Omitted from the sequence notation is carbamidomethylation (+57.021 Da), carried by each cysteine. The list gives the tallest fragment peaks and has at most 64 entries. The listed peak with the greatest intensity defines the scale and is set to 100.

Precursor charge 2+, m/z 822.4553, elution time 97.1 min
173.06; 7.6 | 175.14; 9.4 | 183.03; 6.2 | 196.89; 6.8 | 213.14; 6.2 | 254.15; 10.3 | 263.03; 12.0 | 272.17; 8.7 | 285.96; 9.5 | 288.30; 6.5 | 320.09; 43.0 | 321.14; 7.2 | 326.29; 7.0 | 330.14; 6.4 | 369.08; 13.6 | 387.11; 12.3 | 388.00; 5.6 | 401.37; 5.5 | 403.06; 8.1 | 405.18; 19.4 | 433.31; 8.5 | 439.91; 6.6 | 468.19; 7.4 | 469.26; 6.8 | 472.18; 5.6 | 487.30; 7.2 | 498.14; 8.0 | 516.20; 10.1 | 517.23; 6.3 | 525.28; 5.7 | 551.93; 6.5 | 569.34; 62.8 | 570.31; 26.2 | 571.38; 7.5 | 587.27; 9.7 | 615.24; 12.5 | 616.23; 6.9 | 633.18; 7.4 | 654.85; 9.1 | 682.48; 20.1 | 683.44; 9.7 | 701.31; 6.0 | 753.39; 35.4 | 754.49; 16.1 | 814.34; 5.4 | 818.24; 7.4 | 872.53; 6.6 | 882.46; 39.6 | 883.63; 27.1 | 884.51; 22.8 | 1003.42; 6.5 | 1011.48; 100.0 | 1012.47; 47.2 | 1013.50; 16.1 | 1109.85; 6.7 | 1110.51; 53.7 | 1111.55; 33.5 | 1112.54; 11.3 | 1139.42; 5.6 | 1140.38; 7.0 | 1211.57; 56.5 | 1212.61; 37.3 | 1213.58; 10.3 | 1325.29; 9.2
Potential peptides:
- FDGLTVEEAIPAIIR: 0.99
Modifications: none
Formula: C75H122N18O23
Error: +1.8 ppm
Cleavages seen: 13 of 14
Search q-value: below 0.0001
Protein match: Leucine--tRNA ligase (leuS, D6GSH8)
Position in protein: 387-401
Protein's organism: Filifactor alocis
Neutral mass: 1642.896 Da
Matched peaks: 175.14 y(1) | 288.30 y(2) | 401.37 y(3) | 472.18 y(4) | 569.34 y(5) | 682.48 y(6) | 753.39 y(7) | 882.46 y(8) | 1011.48 y(9) | 1110.51 y(10) | 1211.57 y(11) | 263.03 b(2) | 320.09 b(3) | 633.18 b(6) | 516.20 b(5)-H2O | 615.24 b(6)-H2O | 405.18 a(4) | 570.31 y(5) isotope | 683.44 y(6) isotope | 754.49 y(7) isotope | 883.63 y(8) isotope | 1012.47 y(9) isotope | 1111.55 y(10) isotope | 1212.61 y(11) isotope

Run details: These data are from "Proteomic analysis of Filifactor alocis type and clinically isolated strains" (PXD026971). Material from Filifactor alocis was analysed. Sample details: material: cells; medium: fastidious anaerobe agar; time: 3 days; extract: tryptic digest (PreOmics iST). The proteins underwent trypsin digestion. MS2 spectra: HCD, acquired on Orbitrap Fusion. MS2 resolution: low (0.5 m/z tolerance).